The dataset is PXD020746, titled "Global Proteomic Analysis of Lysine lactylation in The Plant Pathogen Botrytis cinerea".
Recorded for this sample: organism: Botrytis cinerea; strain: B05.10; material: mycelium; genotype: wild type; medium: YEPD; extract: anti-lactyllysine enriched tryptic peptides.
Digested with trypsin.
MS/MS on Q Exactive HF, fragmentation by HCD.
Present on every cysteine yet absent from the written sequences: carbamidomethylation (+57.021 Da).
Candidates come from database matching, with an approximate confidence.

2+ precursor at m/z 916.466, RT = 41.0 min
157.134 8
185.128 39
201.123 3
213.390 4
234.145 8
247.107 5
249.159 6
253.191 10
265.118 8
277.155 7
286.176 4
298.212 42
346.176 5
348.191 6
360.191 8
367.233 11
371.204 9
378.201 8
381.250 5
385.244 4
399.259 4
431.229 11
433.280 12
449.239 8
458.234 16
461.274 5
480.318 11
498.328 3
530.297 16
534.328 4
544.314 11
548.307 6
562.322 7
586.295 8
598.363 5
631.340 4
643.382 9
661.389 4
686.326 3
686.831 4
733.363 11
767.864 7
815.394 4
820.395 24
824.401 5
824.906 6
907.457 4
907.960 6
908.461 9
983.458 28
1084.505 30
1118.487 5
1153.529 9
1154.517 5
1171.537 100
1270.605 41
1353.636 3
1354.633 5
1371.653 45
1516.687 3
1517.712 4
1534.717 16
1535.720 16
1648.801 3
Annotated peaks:
a2 157.134
b2 185.128
int(TV) 201.123
y2 234.145
int(YT-H2O) 247.107
int(LY-CO) 249.159
int(YT) 265.118
int(LY) 277.155
b3 298.212
int(ALY) 348.191
int(LYT-H2O) 360.191
y3 371.204
int(LYT) 378.201
a4 433.280
int(ALYT) 449.239
y4 458.234
b4 461.274
a5 534.328
b5-H2O 544.314
b5 562.322
y5 586.295
b6-H2O 643.382
b6 661.389
y12(2+) 686.326
y12(2+) iso1 686.831
y6 733.363
y13(2+) 767.864
y14-H2O(2+) 815.394
y7 820.395
y14(2+) 824.401
y14(2+) iso1 824.906
precursor-H2O(2+) 907.457
precursor-H2O(2+) iso1 907.960
precursor-H2O(2+) iso2 908.461
y8 983.458
y9 1084.505
y10-H2O 1153.529
y10-NH3 1154.517
y10 1171.537
y11 1270.605
y12-H2O 1353.636
y12-NH3 1354.633
y12 1371.653
y13 1534.717
y13 iso1 1535.720
Proposed sequence: LALYTVSTYSFQSHSK
Probability: 0.99
Modified residues: none
Chemical formula: C84H126N20O26
Calculated mass: 1830.9152 Da
Matched intensity: 84%
Order not shown by the fragments: L1-A2, S15-K16